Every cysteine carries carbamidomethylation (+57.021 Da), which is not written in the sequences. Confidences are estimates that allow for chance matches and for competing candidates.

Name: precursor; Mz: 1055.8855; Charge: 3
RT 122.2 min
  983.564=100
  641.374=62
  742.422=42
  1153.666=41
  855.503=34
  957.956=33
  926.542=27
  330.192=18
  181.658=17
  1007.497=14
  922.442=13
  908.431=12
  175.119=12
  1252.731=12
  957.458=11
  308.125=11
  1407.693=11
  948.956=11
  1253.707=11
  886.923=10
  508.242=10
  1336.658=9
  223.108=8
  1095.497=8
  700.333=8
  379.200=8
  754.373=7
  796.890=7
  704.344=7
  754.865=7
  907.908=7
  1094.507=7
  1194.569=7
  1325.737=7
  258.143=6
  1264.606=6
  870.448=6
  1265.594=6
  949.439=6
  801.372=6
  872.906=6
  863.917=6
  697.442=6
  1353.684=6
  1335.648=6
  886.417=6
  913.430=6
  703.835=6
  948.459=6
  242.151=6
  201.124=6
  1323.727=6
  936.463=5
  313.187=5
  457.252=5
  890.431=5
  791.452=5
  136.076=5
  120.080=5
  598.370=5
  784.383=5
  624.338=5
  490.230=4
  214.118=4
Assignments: {"y1 +R": 175.119, "y6": 641.374, "y7 +T": 742.422, "y8 +L": 855.503, "y9 +A": 926.542, "y10 +G": 983.564, "y12 +VA": 1153.666, "y13 +V": 1252.731, "b3 +SYG": 308.125, "b5 +VT": 508.242, "b9": 890.431, "b16(2+)": 801.372, "b18(2+) +VA": 886.417, "b20(2+) +AA": 957.458, "y6-NH3": 624.338, "b5-H2O": 490.230, "b20-H2O(2+)": 948.459, "a2": 223.108, "internal VT": 201.124, "internal AAA": 214.118, "internal VAA": 242.151, "internal GVT": 258.143, "internal VAAA": 313.187, "Y immonium": 136.076, "b18(2+) M+1": 886.923, "b20-H2O(2+) M+1": 948.956}
Shortlist: {"SYGVTPDAVIGHSMGEVAAAVVAGALTPAQGLR": 0.90}
Modifications: none; Calculated monoisotopic mass: 3164.6288 Da; Mass error: +1.8 ppm; Matched intensity: 59%; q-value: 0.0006; Species: Mycobacterium tuberculosis; Observed mass: 3164.635 Da

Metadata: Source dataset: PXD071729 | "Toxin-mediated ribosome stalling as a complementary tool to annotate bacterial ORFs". The sample was prepared from Mycobacterium tuberculosis H37Rv. Proteolytic enzyme: trypsin. Acquisition was done on Orbitrap Eclipse.